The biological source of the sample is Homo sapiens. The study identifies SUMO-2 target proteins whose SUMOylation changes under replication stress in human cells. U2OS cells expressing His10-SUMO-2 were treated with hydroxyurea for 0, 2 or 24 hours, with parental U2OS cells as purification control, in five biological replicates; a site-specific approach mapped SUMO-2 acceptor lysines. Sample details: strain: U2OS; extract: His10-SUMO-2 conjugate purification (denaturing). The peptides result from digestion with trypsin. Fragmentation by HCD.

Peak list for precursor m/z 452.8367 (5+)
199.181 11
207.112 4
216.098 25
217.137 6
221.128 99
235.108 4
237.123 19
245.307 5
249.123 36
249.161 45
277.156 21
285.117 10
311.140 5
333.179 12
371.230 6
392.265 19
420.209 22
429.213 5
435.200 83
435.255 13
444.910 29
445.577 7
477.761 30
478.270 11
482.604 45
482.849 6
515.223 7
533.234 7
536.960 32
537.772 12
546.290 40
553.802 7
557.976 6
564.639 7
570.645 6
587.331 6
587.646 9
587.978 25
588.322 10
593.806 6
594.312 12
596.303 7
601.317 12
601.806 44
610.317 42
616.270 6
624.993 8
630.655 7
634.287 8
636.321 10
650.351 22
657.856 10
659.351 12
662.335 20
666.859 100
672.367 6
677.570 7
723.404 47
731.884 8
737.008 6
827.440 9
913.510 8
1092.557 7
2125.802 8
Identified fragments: 333.18 = y3, 420.21 = y4, 477.76 = y8^2, 546.29 = y9^2, 610.32 = y10^2, 666.86 = y11^2, 444.91 = y11^3, 723.40 = y12^2, 482.60 = y12^3, 536.96 = y13^3, 570.65 = y14^3, 249.12 = b2, 662.34 = b17^3, 537.77 = y9-17^2, 601.32 = y10-18^2, 601.81 = y10-17^2, 657.86 = y11-18^2, 533.23 = b5-18, 634.29 = b6-18, 221.13 = a2, 207.11 = internal FS-28, 216.10 = internal SQ, 235.11 = internal FS, 249.16 = internal YL-28, 277.16 = internal YL
Peptide call: TFSQSTYLIQHQRIHSGEK
Match probability: 0.99
Competing matches: none
Modified residues: none; Chemical formula: C99H154N30O31; Monoisotopic mass: 2259.1396 Da; Mass error: +3.3 ppm; Protein match: Zinc finger protein 184 (ZNF184, Q99676); Organism: Homo sapiens; Precursor neutral mass: 2259.147 Da; Order taken from the database: T1-F2, S3-S5, Q12-H15, E18-K19